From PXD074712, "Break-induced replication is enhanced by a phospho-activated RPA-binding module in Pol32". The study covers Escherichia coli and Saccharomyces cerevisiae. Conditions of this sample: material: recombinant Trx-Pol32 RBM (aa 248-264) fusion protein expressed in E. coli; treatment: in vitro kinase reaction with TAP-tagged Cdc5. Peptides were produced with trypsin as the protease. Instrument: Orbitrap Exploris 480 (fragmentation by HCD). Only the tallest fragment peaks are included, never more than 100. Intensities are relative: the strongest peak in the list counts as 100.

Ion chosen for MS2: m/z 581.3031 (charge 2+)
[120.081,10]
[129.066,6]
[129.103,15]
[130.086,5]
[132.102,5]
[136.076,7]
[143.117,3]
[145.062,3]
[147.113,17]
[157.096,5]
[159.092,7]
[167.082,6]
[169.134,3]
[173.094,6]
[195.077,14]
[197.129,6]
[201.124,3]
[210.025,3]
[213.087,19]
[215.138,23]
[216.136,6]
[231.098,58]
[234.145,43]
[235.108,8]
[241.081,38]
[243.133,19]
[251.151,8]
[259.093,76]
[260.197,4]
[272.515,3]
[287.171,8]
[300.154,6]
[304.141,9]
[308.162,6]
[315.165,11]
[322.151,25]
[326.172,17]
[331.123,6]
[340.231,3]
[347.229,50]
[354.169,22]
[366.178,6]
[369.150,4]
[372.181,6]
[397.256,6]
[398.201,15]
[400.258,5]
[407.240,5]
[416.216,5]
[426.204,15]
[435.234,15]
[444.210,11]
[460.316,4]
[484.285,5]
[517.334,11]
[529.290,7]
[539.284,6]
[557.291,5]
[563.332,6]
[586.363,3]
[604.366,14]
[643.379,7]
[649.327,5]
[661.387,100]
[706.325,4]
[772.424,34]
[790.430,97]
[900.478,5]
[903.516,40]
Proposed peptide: EEIEGSGILSK
Posterior probability: 99%
Formula: C49H84N12O20
Calculated mass: 1160.5925 Da
Error: -0.7 ppm
Share of listed intensity explained: 69%
Protein: DNA-directed RNA polymerase subunit beta (rpoB, P0A8V4)
Residues: 412-422
Species: Escherichia coli
Measured neutral mass: 1160.592 Da
Matched peaks:
- 147.11: y1
- 234.15: y2
- 347.23: y3
- 460.32: y4
- 517.33: y5
- 604.37: y6
- 661.39: y7
- 790.43: y8
- 903.52: y9
- 259.09: b2
- 372.18: b3
- 129.10: y1-H2O
- 130.09: y1-NH3
- 216.14: y2-H2O
- 643.38: y7-H2O
- 772.42: y8-H2O
- 241.08: b2-H2O
- 354.17: b3-H2O
- 231.10: a2
- 145.06: GS internal
- 201.12: LS internal
- 215.14: EI-CO internal
- 243.13: EI internal
- 300.15: IEG internal
- 315.17: GSGI internal
- 331.12: EGSG internal